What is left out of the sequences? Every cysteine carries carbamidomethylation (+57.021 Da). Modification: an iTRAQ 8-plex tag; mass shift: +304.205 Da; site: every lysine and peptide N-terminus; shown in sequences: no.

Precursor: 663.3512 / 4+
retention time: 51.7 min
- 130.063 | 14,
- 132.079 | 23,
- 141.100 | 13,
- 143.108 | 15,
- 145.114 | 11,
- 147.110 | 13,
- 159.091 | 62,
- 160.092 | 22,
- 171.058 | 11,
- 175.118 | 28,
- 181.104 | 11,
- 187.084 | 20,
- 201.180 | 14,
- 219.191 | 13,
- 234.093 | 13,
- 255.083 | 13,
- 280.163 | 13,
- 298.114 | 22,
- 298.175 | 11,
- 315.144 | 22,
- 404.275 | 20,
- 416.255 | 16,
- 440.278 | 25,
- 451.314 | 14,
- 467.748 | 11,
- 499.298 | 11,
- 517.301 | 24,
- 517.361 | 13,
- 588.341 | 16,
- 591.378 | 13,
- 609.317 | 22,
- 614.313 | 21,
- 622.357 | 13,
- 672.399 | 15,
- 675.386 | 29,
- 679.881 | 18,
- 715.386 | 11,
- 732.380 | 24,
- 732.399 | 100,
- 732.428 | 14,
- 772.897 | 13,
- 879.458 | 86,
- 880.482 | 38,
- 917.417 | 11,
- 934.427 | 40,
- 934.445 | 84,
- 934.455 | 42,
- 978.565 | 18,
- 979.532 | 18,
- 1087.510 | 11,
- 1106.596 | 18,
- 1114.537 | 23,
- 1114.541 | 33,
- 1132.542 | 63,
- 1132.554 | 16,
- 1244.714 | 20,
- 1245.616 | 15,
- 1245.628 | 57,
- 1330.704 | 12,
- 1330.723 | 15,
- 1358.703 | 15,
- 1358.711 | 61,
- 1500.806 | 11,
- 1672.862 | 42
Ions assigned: 175.118 y1; 416.255 y4; 517.301 y5; 588.341 y6; 675.386 y7; 732.399 y8; 879.458 y9; 1106.596 y11; 934.455 b5; 1132.554 b7; 1245.628 b8; 1358.711 b9; 772.897 b10++; 1672.862 b11; 499.298 y5-H2O; 715.386 y8-NH3; 1500.806 y14-H2O; 917.417 b5-NH3; 1114.541 b7-H2O; 614.313 b8-H2O++; 1330.723 a9; 315.144 int WQ; 159.091 immonium W
Sequence: NRDEDPTLLWQVFGSATGLAR
How sure: high, 99%
Molecular formula: C110[13C]7H184N33[15N]O36 | Theoretical neutral mass: 2649.3818 Da | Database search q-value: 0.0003 | From protein: Voltage-dependent calcium channel subunit alpha-2/delta-1 (Cacna2d1, O08532) | Species: Mus musculus | Observed mass: 2649.376 Da

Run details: Sample from Mus musculus. Experimental condition: material: cultured fibroblast cells; time: 24 h treatment; medium: DMEM with 10% fetal bovine serum; mixed in run: normal NIH-3T3 and Ras-transformed NIH-3T3 cells treated with vehicle (DMSO), geldanamycin, PU-H71 or pochoxime A. Proteins were subjected to digestion with trypsin. Spectra were acquired on TripleTOF 5600.